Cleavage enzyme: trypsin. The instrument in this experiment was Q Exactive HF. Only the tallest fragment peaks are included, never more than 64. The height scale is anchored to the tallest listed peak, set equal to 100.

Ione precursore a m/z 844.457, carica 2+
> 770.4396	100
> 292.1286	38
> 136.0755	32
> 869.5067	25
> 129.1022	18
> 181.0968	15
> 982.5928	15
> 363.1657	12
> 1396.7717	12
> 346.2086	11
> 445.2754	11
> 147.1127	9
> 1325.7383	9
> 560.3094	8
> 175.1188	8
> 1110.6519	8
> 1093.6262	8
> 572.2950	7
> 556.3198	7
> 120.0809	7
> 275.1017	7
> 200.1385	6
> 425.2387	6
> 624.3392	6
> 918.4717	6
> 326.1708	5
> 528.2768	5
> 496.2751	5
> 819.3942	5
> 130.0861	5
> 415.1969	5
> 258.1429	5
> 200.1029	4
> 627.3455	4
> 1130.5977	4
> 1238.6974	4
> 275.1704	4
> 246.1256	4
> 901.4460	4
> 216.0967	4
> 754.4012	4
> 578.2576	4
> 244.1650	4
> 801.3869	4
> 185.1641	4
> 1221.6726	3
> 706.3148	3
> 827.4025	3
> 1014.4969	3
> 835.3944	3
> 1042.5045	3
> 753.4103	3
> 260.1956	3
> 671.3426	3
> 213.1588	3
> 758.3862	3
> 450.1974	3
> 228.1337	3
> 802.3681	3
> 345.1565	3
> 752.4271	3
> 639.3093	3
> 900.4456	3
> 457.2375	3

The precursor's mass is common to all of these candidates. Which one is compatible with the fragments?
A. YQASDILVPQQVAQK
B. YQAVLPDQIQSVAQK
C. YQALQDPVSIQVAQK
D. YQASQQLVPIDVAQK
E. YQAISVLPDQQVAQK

The answer is D, YQASQQLVPIDVAQK. Matching the b and y ions to the spectrum gives 10 for A, 8 for B, 8 for C, 19 for D and 9 for E.

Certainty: 99%
Fragment matches: y1 at 147.11 | y2 at 275.17 | y3 at 346.21 | y4 at 445.28 | y5 at 560.31 | y7 at 770.44 | y8 at 869.51 | y9 at 982.59 | y10 at 1110.65 | y11 at 1238.70 | y12 at 1325.74 | y13 at 1396.77 | b2 at 292.13 | b3 at 363.17 | b4 at 450.20 | b5 at 578.26 | b6 at 706.31 | b7 at 819.39 | b8 at 918.47 | y1-H2O at 129.10 | y1-NH3 at 130.09 | y2-NH3 at 258.14 | y7-H2O at 752.43 | y7-NH3 at 753.41 | y10-NH3 at 1093.63 | y11-NH3 at 1221.67 | y14-NH3^2+ at 754.40 | b2-NH3 at 275.10 | b3-H2O at 345.16 | b7-H2O at 801.39 | b7-NH3 at 802.37 | b8-NH3 at 901.45 | int. LV-CO at 185.16 | int. QA at 200.10 | int. LV at 213.16 | int. SQ at 216.10 | int. PID at 326.17 | int. VPID at 425.24 | int. SQQL at 457.24 | int. PIDVA at 496.28 | immonium Y at 136.08